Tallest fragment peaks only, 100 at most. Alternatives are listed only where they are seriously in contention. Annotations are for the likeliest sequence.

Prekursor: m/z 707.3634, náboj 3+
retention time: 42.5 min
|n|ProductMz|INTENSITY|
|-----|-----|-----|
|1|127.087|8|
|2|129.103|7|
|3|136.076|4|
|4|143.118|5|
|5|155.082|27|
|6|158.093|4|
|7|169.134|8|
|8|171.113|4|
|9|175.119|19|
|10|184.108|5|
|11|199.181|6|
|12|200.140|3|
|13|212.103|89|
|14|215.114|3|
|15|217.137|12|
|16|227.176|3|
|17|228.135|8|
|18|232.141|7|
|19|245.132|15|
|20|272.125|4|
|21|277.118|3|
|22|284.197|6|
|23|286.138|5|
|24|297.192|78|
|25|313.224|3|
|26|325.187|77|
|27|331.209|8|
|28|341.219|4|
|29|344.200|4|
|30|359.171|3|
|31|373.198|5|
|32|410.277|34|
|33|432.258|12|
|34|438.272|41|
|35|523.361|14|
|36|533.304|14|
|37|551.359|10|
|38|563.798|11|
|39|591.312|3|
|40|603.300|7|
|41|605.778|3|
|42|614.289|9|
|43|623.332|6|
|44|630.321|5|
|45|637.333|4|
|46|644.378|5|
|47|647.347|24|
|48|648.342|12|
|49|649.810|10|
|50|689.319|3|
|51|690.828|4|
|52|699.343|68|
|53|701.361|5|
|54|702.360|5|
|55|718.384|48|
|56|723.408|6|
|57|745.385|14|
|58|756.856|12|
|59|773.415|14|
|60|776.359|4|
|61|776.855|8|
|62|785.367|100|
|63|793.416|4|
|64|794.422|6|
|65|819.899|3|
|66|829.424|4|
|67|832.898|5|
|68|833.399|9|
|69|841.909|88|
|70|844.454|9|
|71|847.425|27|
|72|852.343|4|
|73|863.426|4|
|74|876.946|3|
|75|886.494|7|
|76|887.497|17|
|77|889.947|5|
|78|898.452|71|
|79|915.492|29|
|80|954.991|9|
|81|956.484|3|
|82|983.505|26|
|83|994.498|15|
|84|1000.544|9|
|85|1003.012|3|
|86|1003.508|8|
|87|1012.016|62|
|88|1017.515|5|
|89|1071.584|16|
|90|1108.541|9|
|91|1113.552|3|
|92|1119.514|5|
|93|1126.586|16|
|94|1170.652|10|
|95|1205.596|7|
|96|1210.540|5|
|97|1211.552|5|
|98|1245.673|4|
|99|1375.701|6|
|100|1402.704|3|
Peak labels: 175.12 y1; 232.14 y2; 331.21 y3; 432.26 y4; 533.30 y5; 647.35 y6; 718.38 y7; 847.43 y8; 994.50 y9; 1108.54 y10; 1205.60 y11; 603.30 y11++; 1375.70 y13; 756.86 y14++; 785.37 y15++; 841.91 y16++; 898.45 y17++; 954.99 y18++; 983.51 y19++; 1012.02 y20++; 155.08 b2; 212.10 b3; 325.19 b4; 438.27 b5; 551.36 b6; 745.39 b8; 844.45 b9; 915.49 b10; 1126.59 b12; 1402.70 b14; 158.09 y1-NH3; 215.11 y2-NH3; 630.32 y6-NH3; 829.42 y8-H2O; 776.36 y15-H2O++; 776.86 y15-NH3++; 832.90 y16-H2O++; 833.40 y16-NH3++; 889.95 y17-NH3++; 1003.01 y20-H2O++; 1003.51 y20-NH3++; 127.09 a2; 184.11 a3; 297.19 a4; 410.28 a5; 523.36 a6; 887.50 a10; 701.36 parent-H2O+++; 143.12 int GL-CO; 171.11 int GL; 199.18 int LL-CO; 227.18 int LL; 228.14 int GGL; 277.12 int FE; 284.20 int GLL; 341.22 int GGLL; 359.17 int PNF
Best candidate: PGGLLLGDVAPNFEANTTVGR with a sodium ion in place of a proton (+21.982 Da) (unlocalised) (90%)
Species: Homo sapiens

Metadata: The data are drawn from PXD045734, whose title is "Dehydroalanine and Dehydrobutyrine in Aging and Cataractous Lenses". In terms of species, the sample is from Homo sapiens. Sample conditions: material: lens fiber cells; extract: urea-insoluble fraction. The protease used was trypsin. The peptide ions were fragmented by HCD; the mass spectrometer was Q Exactive.